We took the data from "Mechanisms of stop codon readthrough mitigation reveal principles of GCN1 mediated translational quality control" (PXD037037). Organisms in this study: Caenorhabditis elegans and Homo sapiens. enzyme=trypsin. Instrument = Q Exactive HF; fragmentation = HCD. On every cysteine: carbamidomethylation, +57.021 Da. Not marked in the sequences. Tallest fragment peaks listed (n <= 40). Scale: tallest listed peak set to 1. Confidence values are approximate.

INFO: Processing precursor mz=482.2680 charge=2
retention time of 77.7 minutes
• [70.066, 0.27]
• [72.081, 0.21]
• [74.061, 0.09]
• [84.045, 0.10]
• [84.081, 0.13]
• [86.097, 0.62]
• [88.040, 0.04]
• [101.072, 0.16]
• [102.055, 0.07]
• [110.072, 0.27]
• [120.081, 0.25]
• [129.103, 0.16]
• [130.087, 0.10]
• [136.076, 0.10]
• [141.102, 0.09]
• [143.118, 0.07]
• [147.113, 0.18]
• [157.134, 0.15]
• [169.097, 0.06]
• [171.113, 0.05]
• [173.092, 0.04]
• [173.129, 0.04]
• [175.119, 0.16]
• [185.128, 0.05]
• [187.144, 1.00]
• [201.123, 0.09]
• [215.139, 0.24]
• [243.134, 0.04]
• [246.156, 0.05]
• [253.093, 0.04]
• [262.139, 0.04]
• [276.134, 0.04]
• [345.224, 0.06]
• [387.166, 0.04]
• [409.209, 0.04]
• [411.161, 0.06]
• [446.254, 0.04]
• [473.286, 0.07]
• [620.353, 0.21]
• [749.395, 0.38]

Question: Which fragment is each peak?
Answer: 175.119 is y1 +R, 246.156 is y2 +A, 345.224 is y3 +V, 473.286 is y4 +Q, 620.353 is y5 +F, 749.395 is y6 +E, 215.139 is b2 +TL, 74.061 is a1, 187.144 is a2, 143.118 is int(VA-CO), 171.113 is int(VA), 243.134 is int(LE), 276.134 is int(FQ), 72.081 is immonium V, 84.045 is immonium E-H2O, 86.097 is immonium L/I, 101.072 is immonium Q, 102.055 is immonium E, 120.081 is immonium F

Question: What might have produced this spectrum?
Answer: TLEFQVAR
How sure: 99%

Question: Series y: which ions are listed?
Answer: y1, y2, y3, y4, y5 and y6.

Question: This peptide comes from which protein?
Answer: Phenylalanine--tRNA ligase beta subunit (fars-3, Q19713, Caenorhabditis elegans), residues 445 to 452.

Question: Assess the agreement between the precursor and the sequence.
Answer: That is an error of +3.0 ppm, since the calculated m/z is 482.2665.